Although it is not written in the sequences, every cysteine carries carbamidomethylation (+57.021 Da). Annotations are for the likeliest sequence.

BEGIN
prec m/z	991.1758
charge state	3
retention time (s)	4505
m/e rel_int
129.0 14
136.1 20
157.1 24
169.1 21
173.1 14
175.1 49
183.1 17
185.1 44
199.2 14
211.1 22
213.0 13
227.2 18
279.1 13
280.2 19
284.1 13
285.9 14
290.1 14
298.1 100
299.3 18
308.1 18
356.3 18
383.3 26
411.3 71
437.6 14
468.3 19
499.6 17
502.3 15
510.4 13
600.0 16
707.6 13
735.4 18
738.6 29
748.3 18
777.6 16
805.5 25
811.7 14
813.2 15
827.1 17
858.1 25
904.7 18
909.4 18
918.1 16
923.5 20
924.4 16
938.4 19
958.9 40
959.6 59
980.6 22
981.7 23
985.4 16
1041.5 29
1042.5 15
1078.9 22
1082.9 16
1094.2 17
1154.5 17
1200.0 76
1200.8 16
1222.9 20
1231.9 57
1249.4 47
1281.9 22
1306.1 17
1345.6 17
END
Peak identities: 157.1 (a2+ or y1-H2O+); 175.1 (y1+); 185.1 (b2+); 280.2 (b3-H2O+); 290.1 (y2+); 298.1 (b3+); 411.3 (b4+); 510.4 (b5+); 738.6 (y13++); 805.5 (y7+); 909.4 (b17++); 923.5 (y16++); 980.6 (y17++); 985.4 (prec-H2O+++); 1041.5 (y9+); 1042.5 (y9+ isotope); 1154.5 (y10+); 1231.9 (y22++)
Suggested sequence: SPILVGGQM(ox)LNLQEPSHLHVMGEVVDR
Confidence: 99%
Modifications: oxidation on M9
Formula: C128H211N37O40S2
Precursor mass error: +0.0 ppm
Intensity explained: 38%
Bond coverage: 12 of 26
Species: Mycolicibacterium smegmatis
Residues whose order the peaks leave open: S1-P2, G6-L10, L12-E14, P15-H17, H19-V20, M21-V25

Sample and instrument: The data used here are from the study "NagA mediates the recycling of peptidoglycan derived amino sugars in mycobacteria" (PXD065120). Derived from Mycolicibacterium smegmatis. Sample details: material: whole cells; medium: Middlebrook 7H9; time: mid-exponential phase (OD600 0.8); genotype: wild type. Digested with trypsin. Note that the instrument was Orbitrap Fusion. Expect fragment mass errors of up to 0.5 m/z.